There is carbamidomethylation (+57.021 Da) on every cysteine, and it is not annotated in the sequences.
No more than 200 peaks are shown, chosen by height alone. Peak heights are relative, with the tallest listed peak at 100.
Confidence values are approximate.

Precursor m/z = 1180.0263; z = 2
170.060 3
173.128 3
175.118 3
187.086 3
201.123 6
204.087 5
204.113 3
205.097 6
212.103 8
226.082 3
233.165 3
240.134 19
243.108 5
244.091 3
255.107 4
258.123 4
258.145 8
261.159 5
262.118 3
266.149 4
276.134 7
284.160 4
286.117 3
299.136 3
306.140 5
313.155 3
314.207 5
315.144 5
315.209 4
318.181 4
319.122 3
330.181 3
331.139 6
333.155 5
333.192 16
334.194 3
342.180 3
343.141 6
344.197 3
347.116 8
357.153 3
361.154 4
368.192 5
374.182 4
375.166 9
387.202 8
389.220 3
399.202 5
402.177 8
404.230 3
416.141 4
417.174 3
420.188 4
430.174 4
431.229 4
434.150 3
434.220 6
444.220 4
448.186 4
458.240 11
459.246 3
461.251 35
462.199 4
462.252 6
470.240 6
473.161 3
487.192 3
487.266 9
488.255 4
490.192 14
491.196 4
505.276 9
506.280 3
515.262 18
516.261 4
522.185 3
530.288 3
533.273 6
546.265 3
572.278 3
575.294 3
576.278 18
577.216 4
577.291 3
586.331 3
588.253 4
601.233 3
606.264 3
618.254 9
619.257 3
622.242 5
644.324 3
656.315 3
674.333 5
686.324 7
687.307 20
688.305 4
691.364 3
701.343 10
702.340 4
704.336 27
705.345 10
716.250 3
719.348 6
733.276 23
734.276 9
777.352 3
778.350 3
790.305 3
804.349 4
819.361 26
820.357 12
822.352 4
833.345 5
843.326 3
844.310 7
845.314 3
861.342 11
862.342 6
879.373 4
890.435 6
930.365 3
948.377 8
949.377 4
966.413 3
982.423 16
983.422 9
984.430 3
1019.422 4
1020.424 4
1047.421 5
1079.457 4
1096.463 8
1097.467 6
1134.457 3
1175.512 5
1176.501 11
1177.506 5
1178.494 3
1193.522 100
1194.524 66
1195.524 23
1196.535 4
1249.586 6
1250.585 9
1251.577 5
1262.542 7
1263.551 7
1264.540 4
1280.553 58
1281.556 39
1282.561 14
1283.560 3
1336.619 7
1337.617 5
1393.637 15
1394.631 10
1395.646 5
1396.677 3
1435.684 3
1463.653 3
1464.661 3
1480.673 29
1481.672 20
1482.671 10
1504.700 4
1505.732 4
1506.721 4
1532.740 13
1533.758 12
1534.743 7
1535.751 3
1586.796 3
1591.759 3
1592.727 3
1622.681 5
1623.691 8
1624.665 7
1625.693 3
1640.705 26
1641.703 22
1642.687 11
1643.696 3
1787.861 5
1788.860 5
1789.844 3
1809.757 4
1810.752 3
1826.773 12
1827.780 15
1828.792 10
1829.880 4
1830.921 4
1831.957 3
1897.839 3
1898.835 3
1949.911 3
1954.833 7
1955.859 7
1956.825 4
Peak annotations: 333.192 = y2, 404.230 = y3, 461.251 = y4, 576.278 = y5, 704.336 = y6, 819.361 = y7, 982.423 = y8, 1096.463 = y9, 1193.522 = y10, 1280.553 = y11, 1393.637 = y12, 1480.673 = y13, 1640.705 = y14, 1826.773 = y15, 1897.839 = y16, 1954.833 = y17, 258.145 = b3, 533.273 = b6, 719.348 = b7, 879.373 = b8, 966.413 = b9, 686.324 = y6-H2O, 687.307 = y6-NH3, 1079.457 = y9-NH3, 1175.512 = y10-H2O, 1176.501 = y10-NH3, 588.253 = y10-H2O++, 1262.542 = y11-H2O, 1463.653 = y13-NH3, 1622.681 = y14-H2O, 1623.691 = y14-NH3, 1809.757 = y15-NH3, 240.134 = b3-H2O, 387.202 = b4-H2O, 444.220 = b5-H2O, 515.262 = b6-H2O, 701.343 = b7-H2O, 505.276 = a6, 173.128 = int SI-CO, 201.123 = int SI, 205.097 = int FG, 212.103 = int PN, 233.165 = int IF-CO, 244.091 = int DQ, 258.123 = int AW, 261.159 = int IF, 276.134 = int FGA, 299.136 = int SPN, 315.144 = int GAW, 318.181 = int IFG, 319.122 = int WC-CO, 343.141 = int CSL-H2O, 347.116 = int WC, 361.154 = int CSL, 375.166 = int PNY, 389.220 = int IFGA, 416.141 = int DQDG, 430.174 = int DGAW, 434.150 = int WCS, 448.186 = int CSLS, 462.199 = int SPNY, 490.192 = int PNYD, 522.185 = int YDQD, 618.254 = int PNYDQ, 733.276 = int PNYDQD, 334.194 = y2 13C, 462.252 = y4 13C, 491.196 = int PNYD 13C, 506.280 = a6 13C, 516.261 = b6-H2O 13C, 619.257 = int PNYDQ 13C, 688.305 = y6-NH3 13C, 702.340 = b7-H2O 13C, 705.345 = y6 13C, 734.276 = int PNYDQD 13C, 983.422 = y8 13C, 984.430 = y8 13C2, 1097.467 = y9 13C, 1177.506 = y10-NH3 13C, 1194.524 = y10 13C, 1195.524 = y10 13C2, 1196.535 = y10 13C3, 1263.551 = y11-H2O 13C, 1281.556 = y11 13C, 1282.561 = y11 13C2, 1283.560 = y11 13C3, 1394.631 = y12 13C, 1395.646 = y12 13C2, 1464.661 = y13-NH3 13C, 1481.672 = y13 13C, 1482.671 = y13 13C2, 1641.703 = y14 13C, 1810.752 = y15-NH3 13C, 1827.780 = y15 13C, 1828.792 = y15 13C2, 1898.835 = y16 13C
Sequence: GSIFGAWCSLSPNYDQDGAWK, 99%
PTMs: only the fixed ones
Elemental formula: C106H147N27O33S
Error: +0.2 ppm
Explained intensity: 69%
Cleavages seen: 17 of 20

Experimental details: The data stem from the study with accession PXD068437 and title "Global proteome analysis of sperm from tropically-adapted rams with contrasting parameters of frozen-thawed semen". Sample species: Ovis aries. Protein digestion was performed with trypsin. The experiment used Q Exactive Plus as its mass spectrometer.